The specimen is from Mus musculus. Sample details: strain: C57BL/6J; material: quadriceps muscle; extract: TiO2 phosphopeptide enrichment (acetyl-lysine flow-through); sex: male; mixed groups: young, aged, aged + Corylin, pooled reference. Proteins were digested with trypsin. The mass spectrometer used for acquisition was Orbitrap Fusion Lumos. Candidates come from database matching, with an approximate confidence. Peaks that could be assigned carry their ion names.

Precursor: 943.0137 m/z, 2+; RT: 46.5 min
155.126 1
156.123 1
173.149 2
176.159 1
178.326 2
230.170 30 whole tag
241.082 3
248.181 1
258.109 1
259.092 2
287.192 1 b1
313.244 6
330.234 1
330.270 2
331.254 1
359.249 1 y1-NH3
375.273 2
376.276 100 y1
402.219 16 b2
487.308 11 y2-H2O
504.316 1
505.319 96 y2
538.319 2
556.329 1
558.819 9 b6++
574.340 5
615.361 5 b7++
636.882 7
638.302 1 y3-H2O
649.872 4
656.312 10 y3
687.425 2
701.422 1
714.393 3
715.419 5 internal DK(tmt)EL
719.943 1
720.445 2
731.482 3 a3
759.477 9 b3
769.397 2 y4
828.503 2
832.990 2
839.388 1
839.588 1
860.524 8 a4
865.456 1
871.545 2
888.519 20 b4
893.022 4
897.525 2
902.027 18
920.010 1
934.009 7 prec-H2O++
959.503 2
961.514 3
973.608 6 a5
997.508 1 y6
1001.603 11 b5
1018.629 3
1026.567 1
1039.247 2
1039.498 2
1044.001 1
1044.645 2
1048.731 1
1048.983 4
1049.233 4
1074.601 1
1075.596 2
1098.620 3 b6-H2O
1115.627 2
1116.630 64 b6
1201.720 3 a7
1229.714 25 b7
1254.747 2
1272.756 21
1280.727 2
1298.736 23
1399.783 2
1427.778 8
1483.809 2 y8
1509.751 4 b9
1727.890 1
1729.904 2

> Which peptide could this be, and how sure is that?
(tmt)-GDK(tmt)ELDLC(triox)EK(tmt) (prob. 90%)

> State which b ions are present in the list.
b1, b2, b3, b4, b5, b6, b7 and b9.

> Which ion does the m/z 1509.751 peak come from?
The signal at m/z 1509.751 is annotated b9: the first 9 residues (GDKELDLCE), charge 1+.